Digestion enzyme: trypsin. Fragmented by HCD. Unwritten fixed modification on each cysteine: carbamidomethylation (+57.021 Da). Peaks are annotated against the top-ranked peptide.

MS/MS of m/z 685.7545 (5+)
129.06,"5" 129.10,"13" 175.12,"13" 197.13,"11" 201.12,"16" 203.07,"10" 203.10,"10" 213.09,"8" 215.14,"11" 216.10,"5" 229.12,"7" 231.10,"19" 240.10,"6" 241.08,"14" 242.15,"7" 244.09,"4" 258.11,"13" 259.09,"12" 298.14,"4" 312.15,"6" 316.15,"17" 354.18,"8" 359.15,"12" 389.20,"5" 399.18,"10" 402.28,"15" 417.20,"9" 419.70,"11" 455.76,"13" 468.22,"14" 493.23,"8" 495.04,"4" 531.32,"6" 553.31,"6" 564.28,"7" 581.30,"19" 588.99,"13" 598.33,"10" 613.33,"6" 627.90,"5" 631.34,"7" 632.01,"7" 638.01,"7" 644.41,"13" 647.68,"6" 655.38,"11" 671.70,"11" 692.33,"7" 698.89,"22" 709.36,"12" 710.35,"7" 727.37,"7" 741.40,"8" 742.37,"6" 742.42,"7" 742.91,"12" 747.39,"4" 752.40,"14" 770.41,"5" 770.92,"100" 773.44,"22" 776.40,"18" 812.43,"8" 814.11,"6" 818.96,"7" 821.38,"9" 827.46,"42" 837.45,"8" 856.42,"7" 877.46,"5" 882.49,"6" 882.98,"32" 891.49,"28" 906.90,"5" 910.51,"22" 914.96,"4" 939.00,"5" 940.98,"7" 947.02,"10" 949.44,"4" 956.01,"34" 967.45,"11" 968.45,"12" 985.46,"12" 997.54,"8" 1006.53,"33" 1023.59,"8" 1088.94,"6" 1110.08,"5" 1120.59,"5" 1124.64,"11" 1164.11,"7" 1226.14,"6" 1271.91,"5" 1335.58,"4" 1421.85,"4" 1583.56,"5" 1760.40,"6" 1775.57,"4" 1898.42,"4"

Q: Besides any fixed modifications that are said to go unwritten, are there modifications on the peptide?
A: Modifications to report: none.

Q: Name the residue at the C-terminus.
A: The residue is arginine (R).

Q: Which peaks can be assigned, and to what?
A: [(770.92, "y14++"), (827.46, "y15++"), (956.01, "y17++"), (1006.53, "y18++"), (882.98, "y16-NH3++"), (891.49, "y16++"), (910.51, "y7"), (698.89, "y12++"), (773.44, "y6"), (581.30, "b5-H2O"), (231.10, "internal TE"), (776.40, "y21+++"), (316.15, "internal ISD"), (201.12, "internal IS"), (402.28, "y3"), (468.22, "b4-H2O"), (241.08, "internal EE-H2O"), (455.76, "y7++"), (175.12, "y1"), (258.11, "internal QE"), (644.41, "y5"), (742.91, "y13++ 13C"), (968.45, "b8-H2O 13C"), (259.09, "internal EE"), (985.46, "b8"), (359.15, "internal TEQ"), (709.36, "b6-H2O"), (215.14, "internal LT"), (1124.64, "y9"), (967.45, "b8-H2O"), (419.70, "b7-H2O++"), (655.38, "y11++"), (197.13, "internal LT-H2O"), (203.07, "internal SD"), (947.02, "y17-H2O++"), (203.10, "internal TE-CO"), (417.20, "internal SDLT"), (1023.59, "y8"), (354.18, "b3-H2O"), (493.23, "b8++"), (213.09, "internal TE-H2O"), (997.54, "y18-H2O++"), (229.12, "internal DL"), (742.42, "y13++"), (856.42, "b7"), (818.96, "y15-NH3++"), (710.35, "b6-NH3"), (1164.11, "y21++"), (727.37, "b6"), (242.15, "internal LQ"), (882.49, "y16-H2O++"), (814.11, "y22+++"), (240.10, "internal QE-H2O"), (531.32, "y4"), (1120.59, "y20++"), (216.10, "a2"), (747.39, "y20+++"), (298.14, "internal ISD-H2O"), (244.09, "b2")]

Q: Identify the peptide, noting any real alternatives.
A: ENKNLQEEISDLTEQLGSSGKTIHELEKVR - firm

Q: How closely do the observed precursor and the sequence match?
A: A theoretical m/z of 685.7569 puts the error at -3.5 ppm.

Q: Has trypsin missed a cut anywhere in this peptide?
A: 3 in total, after K3, K21 and K28.